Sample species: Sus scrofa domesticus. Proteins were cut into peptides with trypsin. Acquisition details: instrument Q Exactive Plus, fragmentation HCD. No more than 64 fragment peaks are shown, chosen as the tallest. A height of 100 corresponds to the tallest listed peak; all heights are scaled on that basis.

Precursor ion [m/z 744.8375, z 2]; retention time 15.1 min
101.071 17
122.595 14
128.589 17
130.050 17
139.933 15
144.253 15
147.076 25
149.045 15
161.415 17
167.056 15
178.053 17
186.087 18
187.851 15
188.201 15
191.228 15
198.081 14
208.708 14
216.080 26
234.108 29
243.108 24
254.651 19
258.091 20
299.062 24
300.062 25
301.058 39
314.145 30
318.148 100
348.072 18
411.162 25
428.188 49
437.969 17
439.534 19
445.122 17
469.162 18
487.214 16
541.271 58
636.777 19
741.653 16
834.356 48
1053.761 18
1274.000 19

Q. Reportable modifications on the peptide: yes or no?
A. Negative.

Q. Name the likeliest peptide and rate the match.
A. NAQNINPSSSQNSQ (0.99)

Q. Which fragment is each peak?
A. Q immonium = 101.071; y1-NH3 = 130.050; y1 = 147.076; b2 = 186.087; y2 = 234.108; b3 = 314.145; b4-NH3 = 411.162; b4 = 428.188; int. PSSSQ = 487.214; b5 = 541.271; y8 = 834.356

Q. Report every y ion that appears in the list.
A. y1, y2 and y8.

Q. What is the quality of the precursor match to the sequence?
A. Computed m/z 744.8373, giving +0.3 ppm error.